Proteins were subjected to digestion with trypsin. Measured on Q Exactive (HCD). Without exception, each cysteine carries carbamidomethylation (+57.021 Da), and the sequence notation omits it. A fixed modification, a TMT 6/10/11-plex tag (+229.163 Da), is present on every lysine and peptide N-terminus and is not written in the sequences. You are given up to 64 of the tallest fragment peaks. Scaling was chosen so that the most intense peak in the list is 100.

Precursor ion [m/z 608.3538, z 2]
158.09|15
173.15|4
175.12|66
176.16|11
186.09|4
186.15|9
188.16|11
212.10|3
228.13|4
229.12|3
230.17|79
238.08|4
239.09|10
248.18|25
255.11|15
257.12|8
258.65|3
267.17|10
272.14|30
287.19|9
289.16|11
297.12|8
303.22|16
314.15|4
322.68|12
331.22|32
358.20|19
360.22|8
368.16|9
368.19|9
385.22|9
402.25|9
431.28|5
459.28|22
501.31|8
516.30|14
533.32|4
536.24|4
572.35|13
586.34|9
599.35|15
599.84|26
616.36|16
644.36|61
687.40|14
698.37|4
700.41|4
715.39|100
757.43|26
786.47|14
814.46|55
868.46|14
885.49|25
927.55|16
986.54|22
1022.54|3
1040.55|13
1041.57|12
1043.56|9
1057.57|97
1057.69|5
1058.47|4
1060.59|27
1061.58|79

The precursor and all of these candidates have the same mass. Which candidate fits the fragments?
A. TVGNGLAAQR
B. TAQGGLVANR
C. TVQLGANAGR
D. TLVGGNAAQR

B, which is TAQGGLVANR.

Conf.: secure, 98%
Matched peaks:
y1-NH3: 158.09
y1: 175.12
GGL internal: 228.13
tag ion: 230.17
AQG internal: 257.12
y2-NH3: 272.14
y2: 289.16
a1: 303.22
AQGG internal: 314.15
b1: 331.22
y5: 572.35
p-H2O^2: 599.35
p-NH3^2: 599.84
a5: 616.36
b5: 644.36
b6: 757.43
y8: 814.46
y9-NH3: 868.46
y9: 885.49
b8: 927.55